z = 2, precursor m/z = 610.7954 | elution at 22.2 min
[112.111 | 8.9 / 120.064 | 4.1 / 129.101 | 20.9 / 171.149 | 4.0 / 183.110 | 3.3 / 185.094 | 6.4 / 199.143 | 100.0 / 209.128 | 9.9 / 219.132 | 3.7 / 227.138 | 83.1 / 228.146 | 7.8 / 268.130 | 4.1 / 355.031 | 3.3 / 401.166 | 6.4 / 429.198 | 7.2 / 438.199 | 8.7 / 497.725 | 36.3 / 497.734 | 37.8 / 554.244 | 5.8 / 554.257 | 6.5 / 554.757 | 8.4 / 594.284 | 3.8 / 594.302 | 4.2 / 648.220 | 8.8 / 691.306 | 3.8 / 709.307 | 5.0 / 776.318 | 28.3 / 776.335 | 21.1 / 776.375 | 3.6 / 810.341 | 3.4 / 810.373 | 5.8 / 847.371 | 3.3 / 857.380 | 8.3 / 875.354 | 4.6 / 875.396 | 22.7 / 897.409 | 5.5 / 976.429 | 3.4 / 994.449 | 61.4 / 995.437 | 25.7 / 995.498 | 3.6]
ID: [Delta:H(2)C(2)]-ISPSTDC[Carbamidomethyl]SKVT (confidence 0.70)
Measured neutral mass: 1219.576 Da
Identified fragments:
112.111 a1
120.064 y1
185.094 int. SP
199.143 a2
209.128 b2-H2O
219.132 y2
227.138 b2
401.166 int. PSTD
497.725 y9²⁺
594.284 y5
648.220 int. PSTDC[Carbamidomethyl]S
691.306 y6-H2O
709.307 y6
810.373 y7
897.409 y8
976.429 y9-H2O
994.449 y9
995.437 y9 isotope

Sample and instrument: The sample material stems from Vitis vinifera. Sample conditions: material: leaf apoplastic fluid; extract: apoplastic proteins, methanol/ammonium acetate precipitated, in-gel trypsin digest. Protease: trypsin. Acquisition instrument: TripleTOF 6600.